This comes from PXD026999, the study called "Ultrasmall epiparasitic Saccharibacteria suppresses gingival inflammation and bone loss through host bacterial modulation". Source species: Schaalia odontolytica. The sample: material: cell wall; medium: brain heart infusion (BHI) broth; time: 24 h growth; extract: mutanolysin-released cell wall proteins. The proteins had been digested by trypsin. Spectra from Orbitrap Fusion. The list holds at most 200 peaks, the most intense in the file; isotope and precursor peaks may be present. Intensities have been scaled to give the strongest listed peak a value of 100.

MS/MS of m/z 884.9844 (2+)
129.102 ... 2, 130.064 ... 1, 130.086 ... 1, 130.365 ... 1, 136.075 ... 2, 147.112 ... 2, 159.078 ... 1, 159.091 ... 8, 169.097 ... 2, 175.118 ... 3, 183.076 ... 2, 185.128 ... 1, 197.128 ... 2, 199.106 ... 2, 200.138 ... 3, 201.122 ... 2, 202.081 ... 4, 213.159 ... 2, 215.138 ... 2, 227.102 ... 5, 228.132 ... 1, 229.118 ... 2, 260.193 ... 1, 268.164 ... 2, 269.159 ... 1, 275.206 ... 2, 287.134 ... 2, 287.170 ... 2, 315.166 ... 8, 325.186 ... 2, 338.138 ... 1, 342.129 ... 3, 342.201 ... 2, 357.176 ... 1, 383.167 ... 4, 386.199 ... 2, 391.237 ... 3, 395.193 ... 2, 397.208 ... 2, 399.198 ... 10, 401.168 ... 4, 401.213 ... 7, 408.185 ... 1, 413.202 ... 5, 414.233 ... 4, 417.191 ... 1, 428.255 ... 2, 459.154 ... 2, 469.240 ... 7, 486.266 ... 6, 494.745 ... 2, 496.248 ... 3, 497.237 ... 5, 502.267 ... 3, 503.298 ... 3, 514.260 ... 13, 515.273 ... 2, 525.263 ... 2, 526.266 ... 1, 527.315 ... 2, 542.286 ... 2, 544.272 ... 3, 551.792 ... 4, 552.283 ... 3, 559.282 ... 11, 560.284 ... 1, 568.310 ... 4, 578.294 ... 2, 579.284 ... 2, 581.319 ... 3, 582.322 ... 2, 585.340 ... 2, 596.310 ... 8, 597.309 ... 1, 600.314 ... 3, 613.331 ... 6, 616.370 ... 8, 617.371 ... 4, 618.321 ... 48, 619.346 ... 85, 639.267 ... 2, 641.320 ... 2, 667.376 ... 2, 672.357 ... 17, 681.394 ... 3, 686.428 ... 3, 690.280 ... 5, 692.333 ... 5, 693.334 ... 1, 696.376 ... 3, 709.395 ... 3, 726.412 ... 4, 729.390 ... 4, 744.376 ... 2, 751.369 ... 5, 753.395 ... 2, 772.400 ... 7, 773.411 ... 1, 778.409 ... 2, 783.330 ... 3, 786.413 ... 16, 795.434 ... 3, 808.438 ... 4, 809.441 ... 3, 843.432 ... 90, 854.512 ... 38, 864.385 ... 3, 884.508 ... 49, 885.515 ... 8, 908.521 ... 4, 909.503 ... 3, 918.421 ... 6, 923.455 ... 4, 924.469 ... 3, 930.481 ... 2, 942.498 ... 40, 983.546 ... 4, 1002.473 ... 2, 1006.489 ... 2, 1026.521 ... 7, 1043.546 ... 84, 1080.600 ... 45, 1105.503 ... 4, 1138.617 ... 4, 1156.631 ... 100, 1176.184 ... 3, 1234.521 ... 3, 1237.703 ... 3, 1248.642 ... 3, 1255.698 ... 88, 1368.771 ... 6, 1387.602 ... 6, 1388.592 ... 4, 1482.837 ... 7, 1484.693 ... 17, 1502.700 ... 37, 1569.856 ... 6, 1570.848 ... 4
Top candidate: AQSNIVLTVGGGIGTPER 0.99
PTMs: none
Mass error: +3.6 ppm
Explained intensity: 57%
Backbone bonds with an ion: 13 of 17
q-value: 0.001
Observed mass: 1767.954 Da
Residues the ladder does not order: A1-Q2, N4-I5, G12-I13, P16-E17
Identified fragments: 1156.631 (y12), 843.432 (y9), 1255.698 (y13), 619.346 (y13-H2O²⁺), 1043.546 (y11), 942.498 (y10), 786.413 (y8), 514.260 (b5), 559.282 (y5), 315.166 (int(SNI)), 596.310 (b6-NH3), 401.213 (y3), 1482.837 (y15), 1026.521 (y11-NH3), 1569.856 (y16), 613.331 (b6), 486.266 (a5), 227.102 (int(PE)), 497.237 (b5-NH3), 729.390 (y7), 1138.617 (y12-H2O), 383.167 (b4-H2O), 414.233 (int(SNIV)), 726.412 (b7), 202.081 (int(SN)), 1570.848 (y16+i), 908.521 (b9-H2O), 983.546 (b10), 502.267 (y4), 175.118 (y1), 709.395 (b7-NH3), 496.248 (b5-H2O), 200.138 (int(NI-CO)), 909.503 (b9-NH3), 199.106 (int(TP)), 213.159 (int(IV)), 183.076 (b2-NH3), 215.138 (int(LT)), 287.134 (b3), 197.128 (int(LT-H2O)), 201.122 (int(TV)), 560.284 (y5+i), 228.132 (int(NI)), 597.309 (b6-NH3+i)